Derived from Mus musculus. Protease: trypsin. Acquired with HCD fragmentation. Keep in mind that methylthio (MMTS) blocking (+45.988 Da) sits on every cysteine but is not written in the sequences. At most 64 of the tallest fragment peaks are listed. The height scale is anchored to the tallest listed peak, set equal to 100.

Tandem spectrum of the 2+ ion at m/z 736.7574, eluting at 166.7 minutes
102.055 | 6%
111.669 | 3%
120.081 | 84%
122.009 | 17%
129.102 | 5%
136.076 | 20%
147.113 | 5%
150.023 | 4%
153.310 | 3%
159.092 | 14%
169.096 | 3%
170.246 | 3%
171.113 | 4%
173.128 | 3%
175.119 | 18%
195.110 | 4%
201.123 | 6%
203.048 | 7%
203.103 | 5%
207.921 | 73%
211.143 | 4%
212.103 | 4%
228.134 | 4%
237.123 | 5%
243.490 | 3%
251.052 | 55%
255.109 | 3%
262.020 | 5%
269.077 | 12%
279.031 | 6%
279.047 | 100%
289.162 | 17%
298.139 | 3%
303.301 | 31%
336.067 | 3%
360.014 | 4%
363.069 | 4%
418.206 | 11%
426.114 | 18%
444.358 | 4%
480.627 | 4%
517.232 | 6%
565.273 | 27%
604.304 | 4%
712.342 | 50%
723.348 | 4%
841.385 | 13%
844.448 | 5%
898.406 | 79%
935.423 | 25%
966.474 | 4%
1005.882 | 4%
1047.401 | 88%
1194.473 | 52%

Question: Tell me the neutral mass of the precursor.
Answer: First m/z − 1.00728, then × 2: 1471.500 Da.

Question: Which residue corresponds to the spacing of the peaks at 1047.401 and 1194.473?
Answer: The gap comes to 147.072. The residue that fits is phenylalanine (F), residue mass 147.068.

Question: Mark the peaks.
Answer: 175.119 y1 +R, 289.162 y2 +N, 418.206 y3 +E, 565.273 y4 +F, 712.342 y5 +F, 841.385 y6 +E, 898.406 y7 +G, 1047.401 y8 +C, 1194.473 y9 +F, 279.047 b2 +CE, 426.114 b3 +F, 122.009 a1, 251.052 a2, 336.067 int. CGE, 102.055 imm(E), 120.081 imm(F)

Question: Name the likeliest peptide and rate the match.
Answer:
1) CEFCGEFFENR | secure, 99%

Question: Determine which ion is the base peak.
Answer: You are looking at b2 at m/z 279.047, which corresponds to the first 2 residues (CE), charge 1+.

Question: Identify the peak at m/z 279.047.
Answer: It is b2 at m/z 279.047: the first 2 residues (CE), charge 1+.

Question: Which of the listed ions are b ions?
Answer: b2 and b3.